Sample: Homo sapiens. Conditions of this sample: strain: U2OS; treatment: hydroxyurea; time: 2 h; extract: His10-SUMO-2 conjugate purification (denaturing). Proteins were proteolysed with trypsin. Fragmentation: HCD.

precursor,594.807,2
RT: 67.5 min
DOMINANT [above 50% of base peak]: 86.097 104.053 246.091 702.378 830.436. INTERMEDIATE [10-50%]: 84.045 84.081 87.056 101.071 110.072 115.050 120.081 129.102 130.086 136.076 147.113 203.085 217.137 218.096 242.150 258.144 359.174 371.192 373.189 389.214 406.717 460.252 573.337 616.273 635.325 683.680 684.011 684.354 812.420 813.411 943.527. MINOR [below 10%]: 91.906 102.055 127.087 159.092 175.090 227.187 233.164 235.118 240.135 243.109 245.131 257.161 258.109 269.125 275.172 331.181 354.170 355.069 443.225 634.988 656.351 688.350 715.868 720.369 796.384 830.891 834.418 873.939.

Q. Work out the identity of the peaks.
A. 84.045: imm. E-H2O, 84.081: imm. K-NH3, 86.097: imm. L/I, 87.056: a1, 101.071: imm. Q, 102.055: imm. E, 104.053: imm. M, 115.050: b1, 129.102: y1-H2O, 130.086: y1-NH3, 147.113: y1, 217.137: internal-ML-CO, 218.096: a2, 242.150: internal-LQ, 243.109: internal-NQ, 245.131: internal-ML, 246.091: b2, 257.161: y2-H2O, 258.109: internal-QE, 258.144: y2-NH3, 275.172: y2, 331.181: a3, 359.174: b3, 371.192: internal-LQE, 373.189: internal-MLQ, 389.214: y3, 406.717: y7-H2O²⁺, 443.225: y4-NH3, 460.252: y4, 573.337: y5, 616.273: b5, 702.378: y6, 812.420: y7-H2O, 813.411: y7-NH3, 830.436: y7, 943.527: y8

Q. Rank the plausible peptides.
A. [Carbamyl]-AMLQEIANQK, probability 0.99

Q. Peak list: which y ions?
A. y1, y2, y3, y4, y5, y6, y7 and y8.

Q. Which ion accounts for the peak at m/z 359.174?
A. The peak at m/z 359.174 belongs to b3, i.e. the first 3 residues (AML), charge 1+.